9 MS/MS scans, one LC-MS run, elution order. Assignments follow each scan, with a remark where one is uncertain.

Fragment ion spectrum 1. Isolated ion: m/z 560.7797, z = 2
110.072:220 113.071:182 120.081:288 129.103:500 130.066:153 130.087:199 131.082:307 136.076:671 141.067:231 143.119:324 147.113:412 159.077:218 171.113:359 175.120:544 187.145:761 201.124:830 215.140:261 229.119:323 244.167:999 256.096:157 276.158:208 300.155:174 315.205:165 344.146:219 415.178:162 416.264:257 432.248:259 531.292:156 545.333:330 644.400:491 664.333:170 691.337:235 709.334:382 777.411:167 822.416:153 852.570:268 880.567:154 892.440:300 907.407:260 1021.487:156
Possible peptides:
- VEDIDAYAPK	almost certain
Calculated mass: 1119.5448 Da
Cleavages seen: 7 of 9
Fragment matches:
y1-H2O	129.10
y1-NH3	130.09
immonium Y	136.08
y1	147.11
a2	201.12
b2	229.12
y2	244.17
int(IDA)	300.16
y3	315.21
b3	344.15
y6	664.33
y7	777.41
y8	892.44
y9	1021.49

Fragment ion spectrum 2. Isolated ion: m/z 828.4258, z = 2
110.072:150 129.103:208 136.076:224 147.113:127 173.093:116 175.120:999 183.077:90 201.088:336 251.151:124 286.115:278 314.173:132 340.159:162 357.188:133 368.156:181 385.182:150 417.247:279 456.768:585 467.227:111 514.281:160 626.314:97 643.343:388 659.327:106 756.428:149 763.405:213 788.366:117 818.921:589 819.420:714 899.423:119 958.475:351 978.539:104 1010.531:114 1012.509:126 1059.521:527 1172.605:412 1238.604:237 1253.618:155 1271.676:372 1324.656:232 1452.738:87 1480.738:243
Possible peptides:
- NGGGVVITGIENGGNAAR	highly likely
Calculated mass: 1654.8387 Da
Cleavages seen: 8 of 17
Fragment matches:
y1	175.12
b4	286.12
a5	357.19
b5-NH3	368.16
b5	385.18
b6-NH3	467.23
y7	659.33
y8	788.37
precursor-H2O++	819.42
y10	958.48
y11	1059.52
y12	1172.61
y13	1271.68
Another precursor seems to contribute: EAIANEDRIPELER, charge 2, m/z 827.92; its peaks: b2 201.09, b3 314.17, y3 417.25, y5 643.34, y6 756.43, b8 899.42, b9 1012.51, b11 1238.60, b13 1480.74

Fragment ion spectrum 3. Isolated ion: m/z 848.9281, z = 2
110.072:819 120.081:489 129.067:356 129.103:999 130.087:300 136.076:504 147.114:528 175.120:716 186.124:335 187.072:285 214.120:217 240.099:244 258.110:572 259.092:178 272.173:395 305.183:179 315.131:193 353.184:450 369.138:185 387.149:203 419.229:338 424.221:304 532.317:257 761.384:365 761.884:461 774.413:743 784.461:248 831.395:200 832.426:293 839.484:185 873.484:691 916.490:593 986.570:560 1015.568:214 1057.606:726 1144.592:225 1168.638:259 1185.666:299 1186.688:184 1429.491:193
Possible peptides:
- (pyro)-QLQAEEVGGGDKEVVR	highly likely
Calculated mass: 1695.8428 Da
Cleavages seen: 5 of 15
Fragment matches:
y1	175.12
b3	353.18
b4	424.22
y9	916.49
y11	1144.59

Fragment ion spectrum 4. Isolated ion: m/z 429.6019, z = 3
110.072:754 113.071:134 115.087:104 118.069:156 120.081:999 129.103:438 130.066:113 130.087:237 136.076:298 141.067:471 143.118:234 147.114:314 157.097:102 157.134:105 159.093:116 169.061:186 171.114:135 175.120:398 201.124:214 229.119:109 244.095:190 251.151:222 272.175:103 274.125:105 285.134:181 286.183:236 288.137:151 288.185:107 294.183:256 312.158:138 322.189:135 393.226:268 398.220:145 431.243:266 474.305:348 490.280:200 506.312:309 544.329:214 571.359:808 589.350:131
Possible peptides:
- IAHALPLPSVLR	almost certain
Calculated mass: 1285.7870 Da
Cleavages seen: 6 of 11
Fragment matches:
immonium H	110.07
a2	157.13
y1	175.12
y5++	286.18
b3	322.19
b4	393.23
y4	474.31
b5	506.31
y5	571.36

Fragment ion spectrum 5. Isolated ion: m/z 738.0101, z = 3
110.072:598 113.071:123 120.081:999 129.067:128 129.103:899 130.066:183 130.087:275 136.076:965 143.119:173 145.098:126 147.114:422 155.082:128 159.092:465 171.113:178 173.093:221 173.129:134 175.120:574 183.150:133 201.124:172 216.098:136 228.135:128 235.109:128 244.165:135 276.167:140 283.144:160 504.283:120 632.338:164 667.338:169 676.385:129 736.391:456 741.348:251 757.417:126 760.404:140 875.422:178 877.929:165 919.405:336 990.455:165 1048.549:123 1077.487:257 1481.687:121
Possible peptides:
- GMIVSNEPGYYEDHQFGIR	about even
Fragment matches:
immonium H	110.07
immonium F	120.08
immonium Y	136.08
y1	175.12
y12++	741.35
y6	757.42
y12	1481.69

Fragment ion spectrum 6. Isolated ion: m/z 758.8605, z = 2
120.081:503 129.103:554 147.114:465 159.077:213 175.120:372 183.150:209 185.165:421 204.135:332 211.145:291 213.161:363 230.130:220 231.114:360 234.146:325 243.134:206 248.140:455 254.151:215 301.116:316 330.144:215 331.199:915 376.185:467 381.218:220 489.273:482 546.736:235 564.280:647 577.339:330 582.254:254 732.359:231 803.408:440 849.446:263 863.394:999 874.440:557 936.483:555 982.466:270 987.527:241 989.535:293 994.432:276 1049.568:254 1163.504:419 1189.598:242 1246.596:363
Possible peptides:
- QFASTGSAFMIGDGK	highly likely
Calculated mass: 1515.7028 Da
Cleavages seen: 5 of 14
Fragment matches:
immonium F	120.08
y1-H2O	129.10
y1	147.11
y2	204.14
a2	248.14
b3-NH3	330.14
y4	376.19
y5	489.27
y10	982.47

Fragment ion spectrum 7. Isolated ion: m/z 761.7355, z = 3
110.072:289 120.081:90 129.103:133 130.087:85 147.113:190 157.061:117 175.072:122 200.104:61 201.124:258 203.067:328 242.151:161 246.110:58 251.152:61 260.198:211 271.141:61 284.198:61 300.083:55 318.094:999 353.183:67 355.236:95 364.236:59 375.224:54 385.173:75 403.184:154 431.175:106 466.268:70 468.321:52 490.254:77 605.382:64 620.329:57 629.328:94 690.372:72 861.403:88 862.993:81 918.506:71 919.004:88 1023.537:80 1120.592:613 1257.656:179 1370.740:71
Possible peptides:
- SDDIQAAVLLHPSFVTVDDIK	almost certain
Calculated mass: 2282.1794 Da
Cleavages seen: 13 of 20
Fragment matches:
immonium H	110.07
immonium F	120.08
y1-H2O	129.10
y1-NH3	130.09
y1	147.11
a2	175.07
int(QA)	200.10
int(VT)	201.12
b2	203.07
int(IQ)	242.15
int(LH)	251.15
y2	260.20
int(QAA)	271.14
int(AVL)	284.20
b3-H2O	300.08
b3	318.09
int(AAVL)	355.24
int(LLH)	364.24
y3	375.22
a4	403.18
b4	431.18
y4	490.25
y11-H2O++	620.33
y11++	629.33
y6	690.37
y16++	862.99
y8-H2O	918.51
y9	1023.54
y10	1120.59
y11	1257.66
y12	1370.74

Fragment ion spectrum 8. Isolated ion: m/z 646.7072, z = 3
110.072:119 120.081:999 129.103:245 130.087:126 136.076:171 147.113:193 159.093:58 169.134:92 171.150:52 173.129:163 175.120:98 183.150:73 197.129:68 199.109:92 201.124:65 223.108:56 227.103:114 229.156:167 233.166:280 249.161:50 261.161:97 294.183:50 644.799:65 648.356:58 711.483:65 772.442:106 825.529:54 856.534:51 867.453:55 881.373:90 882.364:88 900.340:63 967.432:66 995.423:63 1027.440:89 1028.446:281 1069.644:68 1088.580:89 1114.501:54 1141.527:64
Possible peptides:
- KVPDLAENFVNPVAALLK	about even
Fragment matches:
immonium F	120.08
y1-H2O	129.10
y1-NH3	130.09
y1	147.11
y7	711.48
y8	825.53
b8	867.45

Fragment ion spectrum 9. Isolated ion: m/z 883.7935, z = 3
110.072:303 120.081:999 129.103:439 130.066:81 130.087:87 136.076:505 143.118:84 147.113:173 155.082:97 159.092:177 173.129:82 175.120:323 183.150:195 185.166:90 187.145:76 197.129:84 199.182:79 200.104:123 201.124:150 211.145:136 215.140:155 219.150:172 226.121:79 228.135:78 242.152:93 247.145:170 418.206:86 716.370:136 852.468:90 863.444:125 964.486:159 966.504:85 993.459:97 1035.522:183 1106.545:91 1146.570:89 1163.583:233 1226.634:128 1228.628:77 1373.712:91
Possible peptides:
- VFIQPHYLQNFVQATFNALGADR	highly likely
Calculated mass: 2648.3500 Da
Cleavages seen: 8 of 22
Fragment matches:
immonium H	110.07
immonium F	120.08
immonium Y	136.08
y1	175.12
int(QA)	200.10
a2	219.15
int(QP)	226.12
int(VQ)	228.14
int(IQ)	242.15
b2	247.15
y4	418.21
y7	716.37
y8	863.44
y9	964.49
y10	1035.52
y11-NH3	1146.57
y11	1163.58

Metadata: The sample was digested using trypsin. The technique used to fragment the peptides was HCD.